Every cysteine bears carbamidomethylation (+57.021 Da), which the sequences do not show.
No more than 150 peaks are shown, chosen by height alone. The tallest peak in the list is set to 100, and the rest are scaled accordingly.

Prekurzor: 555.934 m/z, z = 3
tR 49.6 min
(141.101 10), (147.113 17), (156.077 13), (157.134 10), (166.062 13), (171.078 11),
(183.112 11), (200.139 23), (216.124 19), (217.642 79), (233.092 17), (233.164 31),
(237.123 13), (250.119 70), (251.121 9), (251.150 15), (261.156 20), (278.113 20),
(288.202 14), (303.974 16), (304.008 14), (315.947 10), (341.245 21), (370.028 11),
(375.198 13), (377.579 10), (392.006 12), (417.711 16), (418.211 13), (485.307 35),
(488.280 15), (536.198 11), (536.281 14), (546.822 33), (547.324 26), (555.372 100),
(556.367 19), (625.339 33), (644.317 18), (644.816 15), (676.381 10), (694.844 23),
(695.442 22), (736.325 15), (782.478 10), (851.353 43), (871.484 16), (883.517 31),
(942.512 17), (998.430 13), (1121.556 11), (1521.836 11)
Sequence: NYTSEEAFVHINNK
Est. probability: 99%
Mods: none
Chemical formula: C73H108N20O25
Theoretical neutral mass: 1664.7794 Da
Backbone bonds with an ion: 10 of 13
Protein match: Lysine--tRNA ligase isoform X1 (kars1, A0AC58FXH6)
Residues: 175-188
Protein's organism: Danio rerio
Residues the ladder does not order: N1-Y2, S4-E5, F8-V9
Peaks accounted for: 147.113 y1, 250.119 a2, 251.121 a2+i, 261.156 y2, 278.113 b2, 375.198 y3, 488.280 y4, 536.281 y9^2, 625.339 y5, 644.317 y11^2, 644.816 y11^2+i, 694.844 y12^2, 871.484 y7, 942.512 y8

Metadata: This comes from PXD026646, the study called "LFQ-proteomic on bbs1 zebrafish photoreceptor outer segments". The sample was prepared from Danio rerio. Sample details: material: photoreceptor outer segments (retina); genotype: bbs1 knockout; time: adult, 5 months; extract: sucrose gradient enriched outer segments. Enzyme: trypsin. The instrument in this experiment was Q Exactive HF; ions were fragmented by HCD.